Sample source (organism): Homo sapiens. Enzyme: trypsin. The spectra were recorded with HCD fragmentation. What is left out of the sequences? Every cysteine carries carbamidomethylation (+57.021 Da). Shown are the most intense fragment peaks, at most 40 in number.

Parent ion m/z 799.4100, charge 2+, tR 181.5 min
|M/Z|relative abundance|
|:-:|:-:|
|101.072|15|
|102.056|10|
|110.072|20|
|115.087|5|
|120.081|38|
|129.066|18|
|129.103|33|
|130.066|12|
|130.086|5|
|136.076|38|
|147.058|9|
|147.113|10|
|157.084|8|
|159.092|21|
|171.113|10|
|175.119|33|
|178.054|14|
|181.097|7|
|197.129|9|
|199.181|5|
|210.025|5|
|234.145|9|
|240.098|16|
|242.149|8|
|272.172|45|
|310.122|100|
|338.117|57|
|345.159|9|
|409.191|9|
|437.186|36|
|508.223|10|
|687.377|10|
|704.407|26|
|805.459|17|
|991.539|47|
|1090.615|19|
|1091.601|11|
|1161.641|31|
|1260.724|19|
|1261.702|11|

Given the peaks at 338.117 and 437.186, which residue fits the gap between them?
For a gap of 99.069, the match is valine (V), with residue mass 99.068.

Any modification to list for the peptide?
Yes, the peptide has carbamylation on the N-terminus.

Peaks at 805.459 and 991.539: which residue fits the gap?
Spacing 186.080 -> tryptophan (W), residue mass 186.079.

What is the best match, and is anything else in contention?
[+43.0058]-MYVAVWTPYGVLR
Confidence: confident, 99%
Other contenders: nothing close

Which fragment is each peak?
  310.12 a_2+
  338.12 b_2+
  991.54 y_8+
  136.08 immonium Y
  437.19 b_3+
  175.12 y_1+
  1161.64 y_10+
  704.41 y_6+
  159.09 immonium W
  1260.72 y_11+
  1090.62 y_9+
  805.46 y_7+
  687.38 y_6-NH3+
  508.22 b_4+
  171.11 int. VA
  409.19 a_3+
  147.06 a_1+

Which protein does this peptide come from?
Coagulation factor XIII A chain (F13A1, P00488), residues 160 to 172.